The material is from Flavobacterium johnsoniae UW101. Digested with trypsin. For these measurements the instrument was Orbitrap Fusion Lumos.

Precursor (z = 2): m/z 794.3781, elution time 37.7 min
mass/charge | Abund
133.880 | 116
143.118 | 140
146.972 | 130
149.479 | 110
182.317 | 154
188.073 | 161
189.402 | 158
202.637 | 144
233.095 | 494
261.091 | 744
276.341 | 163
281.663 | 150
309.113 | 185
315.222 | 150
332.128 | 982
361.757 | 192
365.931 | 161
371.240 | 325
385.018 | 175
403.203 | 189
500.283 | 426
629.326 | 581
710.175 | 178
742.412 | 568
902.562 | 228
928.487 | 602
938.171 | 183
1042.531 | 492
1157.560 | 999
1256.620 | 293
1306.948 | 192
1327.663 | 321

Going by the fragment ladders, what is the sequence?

The precursor ion (m/z 794.3781, charge 2+) has a neutral mass of 1586.742 Da.

y ions: C-terminus first, starting mass water plus a proton (19.018):
y(n) 371.240: +352.222 = an open gap
y(n) 500.283: +129.043 = E
y(n) 629.326: +129.043 = E
y(n) 742.412: +113.086 = L/I
y(n) 928.487: +186.075 = W
y(n) 1042.531: +114.044 = N
y(n) 1157.560: +115.029 = D
y(n) 1256.620: +99.060 = V
y(n) 1327.663: +71.043 = A
From the end of the y ladder to the whole peptide (MH+): 260.09 = a gap that could be E + M

b series | from N-terminus | start H+ (1.007):
b2 261.091: +260.084 = a gap that could be E + M
b3 332.128: +71.037 = A

Putting the steps together: {260.084}AVDNWLEE{352.222}. This is not a full sequence. Leu and Ile weigh the same, so both are written L.

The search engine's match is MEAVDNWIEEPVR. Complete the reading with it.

ME accounts for the 260.084 gap (calc. 260.083).
PVR accounts for the 352.222 gap (calc. 352.222).
The whole peptide comes to 1586.740 Da, against 1586.742 measured.

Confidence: 99%
Fragment ions: [(1157.560, "y9+"), (332.128, "b3+"), (261.091, "b2+"), (928.487, "y7+"), (629.326, "y5+"), (742.412, "y6+"), (233.095, "a2+"), (1042.531, "y8+"), (500.283, "y4+"), (371.240, "y3+"), (1327.663, "y11+"), (1256.620, "y10+")]